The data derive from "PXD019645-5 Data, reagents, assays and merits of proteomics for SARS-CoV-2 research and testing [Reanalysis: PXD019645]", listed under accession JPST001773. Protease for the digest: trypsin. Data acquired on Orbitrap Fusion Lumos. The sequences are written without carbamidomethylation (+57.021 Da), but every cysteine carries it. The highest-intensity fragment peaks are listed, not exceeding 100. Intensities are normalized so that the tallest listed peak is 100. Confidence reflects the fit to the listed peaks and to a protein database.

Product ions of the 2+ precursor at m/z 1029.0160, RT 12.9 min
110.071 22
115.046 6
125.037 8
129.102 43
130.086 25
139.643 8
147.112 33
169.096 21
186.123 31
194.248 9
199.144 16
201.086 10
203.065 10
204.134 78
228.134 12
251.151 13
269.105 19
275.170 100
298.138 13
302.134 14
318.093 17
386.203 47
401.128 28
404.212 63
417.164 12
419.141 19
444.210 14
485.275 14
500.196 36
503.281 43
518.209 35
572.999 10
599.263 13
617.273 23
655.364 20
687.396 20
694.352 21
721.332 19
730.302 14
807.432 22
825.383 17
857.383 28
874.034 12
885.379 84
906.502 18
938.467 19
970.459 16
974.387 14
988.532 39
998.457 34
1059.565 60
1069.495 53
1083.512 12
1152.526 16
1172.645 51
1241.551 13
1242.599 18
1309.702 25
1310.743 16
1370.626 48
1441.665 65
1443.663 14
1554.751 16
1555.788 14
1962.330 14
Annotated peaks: 147.112 y1 +K, 204.134 y2 +G, 275.170 y3 +A, 404.212 y4 +E, 503.281 y5 +V, 687.396 y7 +AL, 988.532 y10 +TAE, 1059.565 y11 +A, 1172.645 y12 +L, 1309.702 y13 +H, 655.364 y13^2+, 302.134 b3 +VSD, 417.164 b4 +D, 518.209 b5 +T, 617.273 b6 +V, 885.379 b8 +MH, 998.457 b9 +L, 1069.495 b10 +A, 1370.626 b13 +TAE, 1441.665 b14 +A, 721.332 b14^2+, 1554.751 b15 +L, 129.102 y1-H2O, 130.086 y1-NH3, 186.123 y2-H2O, 386.203 y4-H2O, 485.275 y5-H2O, 970.459 y19-H2O^2+, 169.096 b2-H2O, 500.196 b5-H2O, 599.263 b6-H2O, 730.302 b7-H2O, 1152.526 b11-H2O, 857.383 a8, 201.086 internal AE, 203.065 internal SD, 251.151 internal HL, 269.105 internal MH, 318.093 internal SDD, 419.141 internal SDDT, 110.071 Imm-H
Shortlist:
- VSDDTVMHLATAEALVEAGK, probability 99%
Modified residues: none; Formula: C87H145N23O32S; Explained intensity: 80%; Precursor neutral mass: 2056.017 Da; Order not fixed by the main ion series: V1-D3, T11-E13